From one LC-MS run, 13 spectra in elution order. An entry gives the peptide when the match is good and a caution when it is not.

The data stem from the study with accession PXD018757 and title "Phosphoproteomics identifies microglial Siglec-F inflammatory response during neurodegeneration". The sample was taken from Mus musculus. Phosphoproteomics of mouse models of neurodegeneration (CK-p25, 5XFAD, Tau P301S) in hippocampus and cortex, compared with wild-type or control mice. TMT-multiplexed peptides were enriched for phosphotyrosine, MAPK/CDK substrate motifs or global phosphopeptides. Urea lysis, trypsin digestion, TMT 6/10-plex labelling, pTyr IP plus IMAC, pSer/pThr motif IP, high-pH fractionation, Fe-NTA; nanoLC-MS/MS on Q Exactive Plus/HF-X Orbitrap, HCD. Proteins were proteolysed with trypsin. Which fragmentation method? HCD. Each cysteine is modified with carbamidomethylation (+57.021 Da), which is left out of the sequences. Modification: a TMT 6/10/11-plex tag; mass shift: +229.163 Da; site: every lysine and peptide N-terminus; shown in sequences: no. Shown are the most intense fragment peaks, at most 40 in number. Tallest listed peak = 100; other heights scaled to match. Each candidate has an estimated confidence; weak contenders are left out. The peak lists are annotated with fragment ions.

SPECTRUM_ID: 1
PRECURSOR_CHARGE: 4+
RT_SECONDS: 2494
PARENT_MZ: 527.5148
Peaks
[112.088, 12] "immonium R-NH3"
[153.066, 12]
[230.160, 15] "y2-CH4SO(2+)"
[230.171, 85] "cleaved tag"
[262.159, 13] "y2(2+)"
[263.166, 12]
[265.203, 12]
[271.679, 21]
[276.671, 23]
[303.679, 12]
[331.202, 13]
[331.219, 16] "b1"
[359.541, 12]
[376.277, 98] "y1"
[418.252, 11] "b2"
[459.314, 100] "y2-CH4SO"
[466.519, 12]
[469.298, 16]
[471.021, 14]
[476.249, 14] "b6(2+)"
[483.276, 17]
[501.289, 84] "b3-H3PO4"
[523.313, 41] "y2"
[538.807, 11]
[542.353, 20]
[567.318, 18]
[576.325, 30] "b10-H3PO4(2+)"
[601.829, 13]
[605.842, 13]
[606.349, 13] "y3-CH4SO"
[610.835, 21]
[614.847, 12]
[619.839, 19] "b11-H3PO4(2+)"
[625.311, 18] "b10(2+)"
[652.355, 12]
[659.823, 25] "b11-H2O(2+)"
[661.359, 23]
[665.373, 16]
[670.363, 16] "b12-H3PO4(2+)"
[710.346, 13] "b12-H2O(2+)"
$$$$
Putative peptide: TST[Phospho]PVRSPGGSTM[Oxidation]M[Oxidation]K - very likely; else TSTPVRS[Phospho]PGGSTM[Oxidation]M[Oxidation]K - long shot
Molecular formula: C78[13C]8H150N21[15N]2O31PS2
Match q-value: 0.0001

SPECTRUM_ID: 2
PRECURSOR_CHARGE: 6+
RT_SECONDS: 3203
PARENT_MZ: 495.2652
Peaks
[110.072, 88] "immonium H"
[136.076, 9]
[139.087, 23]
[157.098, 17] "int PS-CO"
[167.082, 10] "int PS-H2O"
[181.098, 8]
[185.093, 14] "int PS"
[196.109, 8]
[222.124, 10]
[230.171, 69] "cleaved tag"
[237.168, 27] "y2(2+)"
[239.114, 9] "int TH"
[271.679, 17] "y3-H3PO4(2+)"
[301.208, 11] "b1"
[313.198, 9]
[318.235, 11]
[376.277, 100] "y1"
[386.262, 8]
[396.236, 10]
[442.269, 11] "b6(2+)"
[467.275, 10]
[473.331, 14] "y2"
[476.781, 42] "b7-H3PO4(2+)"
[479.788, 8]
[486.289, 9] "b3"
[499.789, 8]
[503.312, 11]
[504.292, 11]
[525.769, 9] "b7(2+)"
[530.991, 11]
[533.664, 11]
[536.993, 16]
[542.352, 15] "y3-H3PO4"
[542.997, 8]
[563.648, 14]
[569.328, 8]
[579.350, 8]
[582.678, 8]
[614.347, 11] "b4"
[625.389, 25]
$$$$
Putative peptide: AQGQIRS[Phospho]PTKTHTPSPTS[Phospho]PK - likely; else AQGQIRSPTKTHT[Phospho]PSPTS[Phospho]PK - long shot

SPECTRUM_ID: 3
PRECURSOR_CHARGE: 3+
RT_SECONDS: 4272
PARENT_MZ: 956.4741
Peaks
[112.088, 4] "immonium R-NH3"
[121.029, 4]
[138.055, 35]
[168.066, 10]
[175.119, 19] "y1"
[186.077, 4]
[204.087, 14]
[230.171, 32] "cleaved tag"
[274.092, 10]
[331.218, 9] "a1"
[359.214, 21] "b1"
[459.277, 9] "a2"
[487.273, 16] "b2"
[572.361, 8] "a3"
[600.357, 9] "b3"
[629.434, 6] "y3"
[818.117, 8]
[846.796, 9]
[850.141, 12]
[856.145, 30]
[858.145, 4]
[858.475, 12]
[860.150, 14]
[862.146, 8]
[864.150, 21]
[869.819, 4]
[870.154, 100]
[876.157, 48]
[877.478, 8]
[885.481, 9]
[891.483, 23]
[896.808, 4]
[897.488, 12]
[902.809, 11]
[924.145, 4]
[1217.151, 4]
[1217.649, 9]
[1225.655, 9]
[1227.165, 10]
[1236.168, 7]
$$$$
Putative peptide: EQLM[Oxidation]NS[Phospho]SLGSGTASLRS[Phospho]NPKR - long shot; else EQLM[Oxidation]NS[Phospho]SLGSGTAS[Phospho]LRSNPKR - long shot; else EQLM[Oxidation]NS[Phospho]SLGS[Phospho]GTASLRSNPKR - long shot; else EQLM[Oxidation]NS[Phospho]S[Phospho]LGSGTASLRSNPKR - long shot

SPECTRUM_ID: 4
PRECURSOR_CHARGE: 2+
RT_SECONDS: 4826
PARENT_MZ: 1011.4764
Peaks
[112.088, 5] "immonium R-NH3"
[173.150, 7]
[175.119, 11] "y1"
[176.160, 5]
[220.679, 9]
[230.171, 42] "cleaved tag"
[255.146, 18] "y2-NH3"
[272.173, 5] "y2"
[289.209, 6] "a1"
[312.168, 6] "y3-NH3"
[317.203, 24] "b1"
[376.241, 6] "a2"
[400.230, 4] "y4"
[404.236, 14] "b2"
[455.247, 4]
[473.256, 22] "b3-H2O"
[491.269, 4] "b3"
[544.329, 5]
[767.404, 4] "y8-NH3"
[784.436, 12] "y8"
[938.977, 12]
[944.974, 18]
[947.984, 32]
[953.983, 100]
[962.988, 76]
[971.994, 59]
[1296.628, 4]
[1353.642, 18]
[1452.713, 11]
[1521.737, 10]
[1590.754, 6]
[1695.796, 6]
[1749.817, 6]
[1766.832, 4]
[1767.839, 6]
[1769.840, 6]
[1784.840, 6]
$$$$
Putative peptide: SSSVGS[Phospho]SSSYPISSAGPR - long shot; else SSSVGSS[Phospho]SSYPISSAGPR - long shot; else SSSVGSSS[Phospho]SYPISSAGPR - long shot; else SSSVGSSSS[Phospho]YPISSAGPR - long shot

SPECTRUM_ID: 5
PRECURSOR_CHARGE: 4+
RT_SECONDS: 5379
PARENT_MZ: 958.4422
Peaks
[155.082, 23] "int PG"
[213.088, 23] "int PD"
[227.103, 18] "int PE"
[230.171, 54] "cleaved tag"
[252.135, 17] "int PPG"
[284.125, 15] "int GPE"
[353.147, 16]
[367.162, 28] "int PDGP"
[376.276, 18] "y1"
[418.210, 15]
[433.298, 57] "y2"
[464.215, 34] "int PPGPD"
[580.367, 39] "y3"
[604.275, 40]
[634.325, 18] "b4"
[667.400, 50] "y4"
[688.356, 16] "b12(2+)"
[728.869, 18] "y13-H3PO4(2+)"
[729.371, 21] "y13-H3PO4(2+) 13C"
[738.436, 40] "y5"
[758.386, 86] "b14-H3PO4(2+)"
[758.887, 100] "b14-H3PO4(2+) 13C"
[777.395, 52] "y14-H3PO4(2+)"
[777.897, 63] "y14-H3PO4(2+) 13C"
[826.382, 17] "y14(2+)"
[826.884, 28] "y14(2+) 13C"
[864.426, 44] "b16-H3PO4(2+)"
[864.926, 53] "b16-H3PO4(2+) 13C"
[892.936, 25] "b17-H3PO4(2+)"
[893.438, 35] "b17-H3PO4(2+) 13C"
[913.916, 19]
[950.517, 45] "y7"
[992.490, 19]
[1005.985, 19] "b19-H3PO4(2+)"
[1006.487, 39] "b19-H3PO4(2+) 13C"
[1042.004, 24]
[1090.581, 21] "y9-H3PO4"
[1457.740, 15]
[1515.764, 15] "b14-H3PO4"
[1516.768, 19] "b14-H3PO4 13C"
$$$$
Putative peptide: SSTEARPGTSTAGT[Phospho]PDGPEAPPGPDAS[Phospho]PDASFGK - likely

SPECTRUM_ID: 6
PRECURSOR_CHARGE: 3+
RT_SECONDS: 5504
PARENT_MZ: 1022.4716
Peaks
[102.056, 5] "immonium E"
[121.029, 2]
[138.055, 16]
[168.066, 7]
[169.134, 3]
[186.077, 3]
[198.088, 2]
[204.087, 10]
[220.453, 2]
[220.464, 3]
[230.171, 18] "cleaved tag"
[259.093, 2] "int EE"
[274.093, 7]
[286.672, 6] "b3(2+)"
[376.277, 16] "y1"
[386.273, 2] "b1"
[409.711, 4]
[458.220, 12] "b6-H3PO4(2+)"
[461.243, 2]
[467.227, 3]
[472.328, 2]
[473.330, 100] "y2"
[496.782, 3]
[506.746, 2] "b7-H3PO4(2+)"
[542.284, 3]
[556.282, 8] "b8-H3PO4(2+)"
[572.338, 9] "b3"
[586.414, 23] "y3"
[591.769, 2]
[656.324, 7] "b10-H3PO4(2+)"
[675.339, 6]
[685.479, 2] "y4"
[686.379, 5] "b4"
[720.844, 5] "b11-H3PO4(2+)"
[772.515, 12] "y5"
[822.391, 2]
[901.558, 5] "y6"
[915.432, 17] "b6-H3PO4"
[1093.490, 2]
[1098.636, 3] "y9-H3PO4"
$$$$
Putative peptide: RADNCS[Phospho]PVAEEETTGS[Phospho]AESVLPK - likely; else RADNCS[Phospho]PVAEEETT[Phospho]GSAESVLPK - long shot; else RADNCS[Phospho]PVAEEET[Phospho]TGSAESVLPK - long shot

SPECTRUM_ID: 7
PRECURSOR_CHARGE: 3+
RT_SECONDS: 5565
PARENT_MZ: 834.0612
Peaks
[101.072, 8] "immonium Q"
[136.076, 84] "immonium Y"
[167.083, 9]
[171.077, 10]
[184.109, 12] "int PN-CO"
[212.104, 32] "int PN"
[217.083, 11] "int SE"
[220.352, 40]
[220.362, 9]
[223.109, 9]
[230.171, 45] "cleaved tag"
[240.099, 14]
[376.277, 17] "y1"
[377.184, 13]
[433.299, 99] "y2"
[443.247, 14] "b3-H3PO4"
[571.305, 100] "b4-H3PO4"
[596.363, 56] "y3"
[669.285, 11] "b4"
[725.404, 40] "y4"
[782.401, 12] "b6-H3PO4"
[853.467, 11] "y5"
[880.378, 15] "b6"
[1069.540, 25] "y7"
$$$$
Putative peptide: GSS[Phospho]QPNLSTSYSEQEYGK - toss-up; else GS[Phospho]SQPNLSTSYSEQEYGK - toss-up

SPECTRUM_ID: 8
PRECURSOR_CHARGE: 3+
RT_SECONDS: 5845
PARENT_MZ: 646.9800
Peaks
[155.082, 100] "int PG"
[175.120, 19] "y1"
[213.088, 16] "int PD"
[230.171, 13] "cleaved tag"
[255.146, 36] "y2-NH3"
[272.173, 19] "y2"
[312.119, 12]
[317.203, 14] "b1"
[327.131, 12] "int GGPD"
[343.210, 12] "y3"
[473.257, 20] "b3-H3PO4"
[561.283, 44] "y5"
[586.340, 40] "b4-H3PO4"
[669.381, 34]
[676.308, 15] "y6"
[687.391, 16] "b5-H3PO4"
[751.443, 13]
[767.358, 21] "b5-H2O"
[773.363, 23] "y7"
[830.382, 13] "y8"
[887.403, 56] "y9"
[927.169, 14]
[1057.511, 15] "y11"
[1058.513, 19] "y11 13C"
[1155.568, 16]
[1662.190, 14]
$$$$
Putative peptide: SSS[Phospho]LTPGLGGPDSMAPR - toss-up; else SS[Phospho]SLTPGLGGPDSMAPR - long shot

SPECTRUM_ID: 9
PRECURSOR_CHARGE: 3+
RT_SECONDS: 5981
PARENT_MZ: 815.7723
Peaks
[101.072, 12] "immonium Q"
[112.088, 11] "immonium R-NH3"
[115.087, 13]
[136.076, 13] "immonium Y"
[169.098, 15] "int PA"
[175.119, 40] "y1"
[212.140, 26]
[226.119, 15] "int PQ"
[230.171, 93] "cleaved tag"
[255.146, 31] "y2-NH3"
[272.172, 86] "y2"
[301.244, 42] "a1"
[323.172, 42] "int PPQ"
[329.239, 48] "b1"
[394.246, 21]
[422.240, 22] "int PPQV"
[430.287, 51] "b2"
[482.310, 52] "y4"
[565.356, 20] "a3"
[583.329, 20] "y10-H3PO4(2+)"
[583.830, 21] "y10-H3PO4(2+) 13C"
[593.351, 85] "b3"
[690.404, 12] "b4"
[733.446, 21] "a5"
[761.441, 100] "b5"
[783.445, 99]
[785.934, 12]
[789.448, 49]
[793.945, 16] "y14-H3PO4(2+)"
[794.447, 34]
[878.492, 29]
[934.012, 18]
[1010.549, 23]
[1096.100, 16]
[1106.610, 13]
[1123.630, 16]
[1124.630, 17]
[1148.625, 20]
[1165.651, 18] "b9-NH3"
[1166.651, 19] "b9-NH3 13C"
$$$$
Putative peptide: VTYPAPPQVPPTRYS[Phospho]PIPR - very likely; else VTYPAPPQVPPT[Phospho]RYSPIPR - long shot
Molecular formula: C108[13C]4H175N27[15N]O31P

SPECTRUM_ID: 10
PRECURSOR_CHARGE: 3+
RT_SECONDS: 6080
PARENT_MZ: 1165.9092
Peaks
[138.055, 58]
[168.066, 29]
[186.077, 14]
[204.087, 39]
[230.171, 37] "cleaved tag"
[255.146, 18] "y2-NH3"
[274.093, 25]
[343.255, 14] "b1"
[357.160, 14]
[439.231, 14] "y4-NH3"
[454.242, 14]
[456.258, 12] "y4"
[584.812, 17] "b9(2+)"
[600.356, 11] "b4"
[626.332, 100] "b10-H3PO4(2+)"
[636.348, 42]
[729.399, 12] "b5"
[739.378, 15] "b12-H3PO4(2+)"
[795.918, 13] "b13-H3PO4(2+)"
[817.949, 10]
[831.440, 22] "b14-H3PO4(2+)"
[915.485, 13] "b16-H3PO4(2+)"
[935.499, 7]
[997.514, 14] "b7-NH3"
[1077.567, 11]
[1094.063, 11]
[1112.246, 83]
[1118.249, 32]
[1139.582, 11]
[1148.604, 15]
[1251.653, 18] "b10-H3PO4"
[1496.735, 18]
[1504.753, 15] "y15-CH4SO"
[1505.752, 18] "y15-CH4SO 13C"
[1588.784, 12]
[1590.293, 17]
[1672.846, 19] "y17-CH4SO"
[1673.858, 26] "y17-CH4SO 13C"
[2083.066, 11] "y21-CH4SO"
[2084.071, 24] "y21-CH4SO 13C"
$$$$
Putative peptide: LGAEEERPGT[Phospho]PELAPAPM[Oxidation]QAAAVAEPMPSPR - very likely
Molecular formula: C144[13C]4H241N39[15N]O51PS2

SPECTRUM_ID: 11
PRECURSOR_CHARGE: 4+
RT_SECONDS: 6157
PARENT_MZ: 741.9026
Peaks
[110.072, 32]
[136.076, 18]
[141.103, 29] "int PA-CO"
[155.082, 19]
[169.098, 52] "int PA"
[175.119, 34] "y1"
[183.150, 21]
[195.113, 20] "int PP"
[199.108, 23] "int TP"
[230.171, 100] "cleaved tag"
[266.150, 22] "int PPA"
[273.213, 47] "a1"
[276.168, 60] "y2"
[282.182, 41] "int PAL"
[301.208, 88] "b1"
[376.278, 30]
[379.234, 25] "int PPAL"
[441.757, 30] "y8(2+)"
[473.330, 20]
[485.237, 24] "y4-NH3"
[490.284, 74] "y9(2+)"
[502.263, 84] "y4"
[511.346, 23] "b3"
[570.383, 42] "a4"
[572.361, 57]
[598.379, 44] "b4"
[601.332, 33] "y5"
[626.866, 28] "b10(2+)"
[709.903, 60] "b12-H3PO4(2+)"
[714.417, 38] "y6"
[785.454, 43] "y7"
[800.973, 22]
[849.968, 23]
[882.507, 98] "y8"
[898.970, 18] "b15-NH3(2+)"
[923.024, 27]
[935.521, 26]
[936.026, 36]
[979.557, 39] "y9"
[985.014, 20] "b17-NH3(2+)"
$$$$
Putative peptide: APLSPSLNSRPS[Phospho]PISATPPALVPETR - likely; else APLSPS[Phospho]LNSRPSPISATPPALVPETR - long shot; else APLSPSLNSRPSPISAT[Phospho]PPALVPETR - long shot

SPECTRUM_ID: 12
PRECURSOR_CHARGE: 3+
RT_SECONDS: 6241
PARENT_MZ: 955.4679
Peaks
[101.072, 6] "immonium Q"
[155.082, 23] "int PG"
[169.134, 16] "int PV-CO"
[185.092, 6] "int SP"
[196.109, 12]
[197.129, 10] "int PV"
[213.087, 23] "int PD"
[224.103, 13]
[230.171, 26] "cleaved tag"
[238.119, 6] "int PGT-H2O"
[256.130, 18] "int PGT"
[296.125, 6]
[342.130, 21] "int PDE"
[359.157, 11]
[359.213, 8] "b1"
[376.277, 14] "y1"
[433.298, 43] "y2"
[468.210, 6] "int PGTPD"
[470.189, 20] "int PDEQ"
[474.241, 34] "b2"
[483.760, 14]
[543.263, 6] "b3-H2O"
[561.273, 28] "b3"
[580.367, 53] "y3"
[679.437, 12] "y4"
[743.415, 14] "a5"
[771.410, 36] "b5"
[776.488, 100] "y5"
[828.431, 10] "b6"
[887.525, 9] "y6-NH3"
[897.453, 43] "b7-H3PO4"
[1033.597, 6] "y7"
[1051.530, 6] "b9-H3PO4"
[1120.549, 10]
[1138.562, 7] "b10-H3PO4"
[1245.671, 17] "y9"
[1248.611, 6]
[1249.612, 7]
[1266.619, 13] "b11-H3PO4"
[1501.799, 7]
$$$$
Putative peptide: EDSPLGS[Phospho]PGSQPGTPDEQPVFGK - very likely
Molecular formula: C116[13C]8H193N28[15N]2O45P

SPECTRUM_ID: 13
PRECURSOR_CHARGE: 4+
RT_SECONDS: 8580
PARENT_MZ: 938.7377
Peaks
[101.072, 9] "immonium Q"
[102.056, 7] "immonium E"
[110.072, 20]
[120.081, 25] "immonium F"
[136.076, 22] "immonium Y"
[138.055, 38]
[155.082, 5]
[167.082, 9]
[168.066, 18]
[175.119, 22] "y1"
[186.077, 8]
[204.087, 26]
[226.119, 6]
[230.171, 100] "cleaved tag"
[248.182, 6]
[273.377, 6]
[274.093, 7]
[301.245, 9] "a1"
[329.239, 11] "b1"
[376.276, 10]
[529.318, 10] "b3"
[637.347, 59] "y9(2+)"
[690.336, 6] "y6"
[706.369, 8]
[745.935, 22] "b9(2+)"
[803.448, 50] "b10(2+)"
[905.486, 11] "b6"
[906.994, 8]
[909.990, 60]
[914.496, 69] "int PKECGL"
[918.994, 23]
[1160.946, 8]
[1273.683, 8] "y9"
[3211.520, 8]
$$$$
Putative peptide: VAEQTFIKDDYLETLSS[Phospho]PKECGLGQR - toss-up; else VAEQTFIKDDY[Phospho]LETLSSPKECGLGQR - long shot; else VAEQTFIKDDYLET[Phospho]LSSPKECGLGQR - long shot; else VAEQTFIKDDYLETLS[Phospho]SPKECGLGQR - long shot